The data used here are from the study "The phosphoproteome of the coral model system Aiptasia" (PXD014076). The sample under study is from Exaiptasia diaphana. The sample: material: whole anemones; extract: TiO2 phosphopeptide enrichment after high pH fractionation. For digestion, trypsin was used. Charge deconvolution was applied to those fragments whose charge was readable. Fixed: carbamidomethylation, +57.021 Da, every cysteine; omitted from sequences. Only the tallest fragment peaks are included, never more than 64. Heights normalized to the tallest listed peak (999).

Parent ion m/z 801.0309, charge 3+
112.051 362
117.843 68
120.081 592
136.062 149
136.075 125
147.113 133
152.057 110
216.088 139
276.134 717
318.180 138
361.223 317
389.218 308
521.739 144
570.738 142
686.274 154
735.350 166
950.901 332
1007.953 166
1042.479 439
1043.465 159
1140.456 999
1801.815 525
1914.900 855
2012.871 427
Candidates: {"AGFLLSDVDLTEPQNDS[Phospho]DKEK": "90%"}
PTMs: phosphorylation on S17; Calculated mass: 2400.0734 Da; Precursor mass error: -1.0 ppm; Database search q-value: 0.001; Protein: DZIP3-like HEPN domain-containing protein (A0A913XJS8); Organism: Exaiptasia diaphana; Precursor neutral mass: 2400.071 Da
Ions assigned: imm F at 120.081, y1 at 147.113, b3 at 276.134, internal-GFL at 318.180, a4 at 361.223, b4 at 389.218, y9-H3PO4++ at 521.739, y5 at 686.274, y9-H3PO4 at 1042.479, y9 at 1140.456, y16-H3PO4 at 1801.815, y17-H3PO4 at 1914.900, y17 at 2012.871